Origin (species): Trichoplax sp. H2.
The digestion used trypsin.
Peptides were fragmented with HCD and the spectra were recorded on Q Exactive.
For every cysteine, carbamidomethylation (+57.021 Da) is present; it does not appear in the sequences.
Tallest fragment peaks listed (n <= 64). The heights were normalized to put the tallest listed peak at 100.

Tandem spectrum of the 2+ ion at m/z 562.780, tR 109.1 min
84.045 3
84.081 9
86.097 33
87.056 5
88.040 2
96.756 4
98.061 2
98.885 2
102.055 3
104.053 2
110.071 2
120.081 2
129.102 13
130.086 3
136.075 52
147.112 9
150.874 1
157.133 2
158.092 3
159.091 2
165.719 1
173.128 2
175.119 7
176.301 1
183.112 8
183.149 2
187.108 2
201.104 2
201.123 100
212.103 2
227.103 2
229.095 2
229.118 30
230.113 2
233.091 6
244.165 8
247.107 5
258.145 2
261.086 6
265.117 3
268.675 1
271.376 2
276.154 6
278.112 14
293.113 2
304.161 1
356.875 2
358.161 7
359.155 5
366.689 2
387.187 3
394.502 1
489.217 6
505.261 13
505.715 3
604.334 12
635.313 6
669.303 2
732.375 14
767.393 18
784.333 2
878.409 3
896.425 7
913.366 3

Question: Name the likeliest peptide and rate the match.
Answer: DLEYVTQEK
Estimated confidence: 0.99
Next best: none found

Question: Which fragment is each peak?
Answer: {"E-H2O immonium": 84.045, "K-NH3 immonium": 84.081, "L/I immonium": 86.097, "a(1)+": 88.040, "E immonium": 102.055, "y(1)-H2O+": 129.102, "y(1)-NH3+": 130.086, "Y immonium": 136.075, "y(1)+": 147.112, "a(2)+": 201.123, "int(TQ-H2O)": 212.103, "b(2)+": 229.118, "int(TQ)": 230.113, "y(2)-H2O+": 258.145, "int(EY-CO)": 265.117, "y(2)+": 276.154, "int(EY)": 293.113, "b(3)+": 358.161, "int(TQE)": 359.155, "y(3)-NH3+": 387.187, "y(4)+": 505.261, "y(5)+": 604.334, "y(6)+": 767.393, "y(7)+": 896.425}

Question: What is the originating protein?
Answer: Tr-type G domain-containing protein (TRIADDRAFT_37398, B3RSP1, Trichoplax adhaerens), residues 73 to 81.